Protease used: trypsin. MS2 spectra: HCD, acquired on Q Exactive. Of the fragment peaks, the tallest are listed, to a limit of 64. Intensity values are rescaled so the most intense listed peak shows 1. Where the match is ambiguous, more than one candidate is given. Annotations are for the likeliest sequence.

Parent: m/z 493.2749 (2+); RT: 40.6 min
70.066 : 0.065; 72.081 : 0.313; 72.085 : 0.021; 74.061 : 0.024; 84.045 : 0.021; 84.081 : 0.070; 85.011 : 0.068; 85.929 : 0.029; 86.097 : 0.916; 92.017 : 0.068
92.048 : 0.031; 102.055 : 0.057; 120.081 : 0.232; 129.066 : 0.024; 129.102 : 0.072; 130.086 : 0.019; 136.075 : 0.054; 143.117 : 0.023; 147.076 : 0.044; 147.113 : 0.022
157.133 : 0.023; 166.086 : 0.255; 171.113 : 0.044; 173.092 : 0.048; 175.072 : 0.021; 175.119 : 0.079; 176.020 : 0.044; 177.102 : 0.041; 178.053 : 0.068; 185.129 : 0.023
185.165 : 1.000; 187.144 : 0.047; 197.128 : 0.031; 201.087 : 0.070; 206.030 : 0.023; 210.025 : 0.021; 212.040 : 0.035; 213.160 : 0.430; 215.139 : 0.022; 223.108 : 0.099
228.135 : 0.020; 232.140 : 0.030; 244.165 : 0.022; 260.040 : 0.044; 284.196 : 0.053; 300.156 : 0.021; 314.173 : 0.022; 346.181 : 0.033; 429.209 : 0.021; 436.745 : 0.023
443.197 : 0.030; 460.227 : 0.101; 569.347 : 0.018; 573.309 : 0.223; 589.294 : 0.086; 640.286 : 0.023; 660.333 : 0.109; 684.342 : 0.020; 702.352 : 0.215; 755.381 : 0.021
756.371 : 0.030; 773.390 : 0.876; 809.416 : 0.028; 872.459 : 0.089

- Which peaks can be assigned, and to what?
  y1 +R: 175.119
y2 +G: 232.140
y3 +N: 346.181
y4 +N: 460.227
y5 +L: 573.309
y6 +E: 702.352
y7 +A: 773.390
y8 +V: 872.459
b2 +LV: 213.160
b3 +A: 284.196
y4-NH3: 443.197
y6-H2O: 684.342
y7-H2O: 755.381
a2: 185.165
internal-VA-CO: 143.117
internal-VA: 171.113
internal-AE-CO: 173.092
internal-AE: 201.087
internal-LN: 228.135
internal-VAE: 300.156
internal-AEL: 314.173
immonium V: 72.081
immonium E-H2O: 84.045
immonium L/I: 86.097
immonium E: 102.055

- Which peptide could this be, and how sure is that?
  LVAELNNGR [confident]

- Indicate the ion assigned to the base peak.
  The peak at m/z 185.165 is the ion a2, which here means the first 2 residues (LV), charge 1+, minus CO.